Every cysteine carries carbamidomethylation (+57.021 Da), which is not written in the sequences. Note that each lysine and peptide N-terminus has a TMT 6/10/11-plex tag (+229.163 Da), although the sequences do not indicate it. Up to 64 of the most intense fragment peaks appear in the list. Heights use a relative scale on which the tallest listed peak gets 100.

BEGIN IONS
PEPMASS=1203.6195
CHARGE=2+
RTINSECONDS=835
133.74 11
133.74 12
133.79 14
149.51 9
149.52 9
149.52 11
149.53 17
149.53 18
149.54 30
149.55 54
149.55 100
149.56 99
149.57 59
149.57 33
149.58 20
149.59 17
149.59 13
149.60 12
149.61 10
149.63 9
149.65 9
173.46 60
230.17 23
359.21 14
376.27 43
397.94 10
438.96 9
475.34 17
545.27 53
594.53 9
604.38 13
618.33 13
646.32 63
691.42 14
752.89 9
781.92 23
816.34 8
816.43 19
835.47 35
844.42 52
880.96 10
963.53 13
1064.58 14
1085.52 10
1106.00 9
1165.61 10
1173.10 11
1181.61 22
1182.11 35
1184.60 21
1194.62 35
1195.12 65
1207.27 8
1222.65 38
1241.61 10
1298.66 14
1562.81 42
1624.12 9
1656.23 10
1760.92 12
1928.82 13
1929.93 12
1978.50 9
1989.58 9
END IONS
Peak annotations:
  230.17 whole tag
  359.21 b(1)
  376.27 y(1)
  475.34 y(2)
  545.27 b(3)
  604.38 y(3)
  618.33 a(4)
  646.32 b(4)
  691.42 y(4)
  781.92 y(14)++
  816.43 a(6)
  835.47 y(6)
  844.42 b(6)
  880.96 y(16)++
  963.53 y(7)
  1064.58 y(8)
  1085.52 b(9)
  1165.61 y(9)
  1184.60 b(10)
  1194.62 precursor-H2O++
  1195.12 precursor-NH3++
  1222.65 y(10)
  1241.61 b(11)
  1562.81 y(14)
  1760.92 y(16)
Top hit: EGETPTPGSVGTTQGSSEVK (0.99)
Chemical formula: C95[13C]8H170N24[15N]2O39 | Monoisotopic mass: 2405.2328 Da | Intensity explained: 44% | Bond coverage: 14 of 19 | Protein: non-specific serine/threonine protein kinase (CTHT_0073340, G0SHT9) | Location: 745-764 | Organism: Chaetomium thermophilum

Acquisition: Derived from Thermochaetoides thermophila. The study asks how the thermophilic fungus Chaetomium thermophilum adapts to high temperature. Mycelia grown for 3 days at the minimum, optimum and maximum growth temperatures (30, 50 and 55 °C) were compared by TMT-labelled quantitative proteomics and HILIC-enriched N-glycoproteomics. Conditions of this sample: strain: CGMCC 3.17990; material: mycelium; medium: CCM medium; time: 3 days growth; temperature: 30, 50 and 55 °C mixed in one TMT set; fraction: 4. Proteins were subjected to digestion with trypsin. Spectra from Q Exactive Plus, fragmentation method HCD.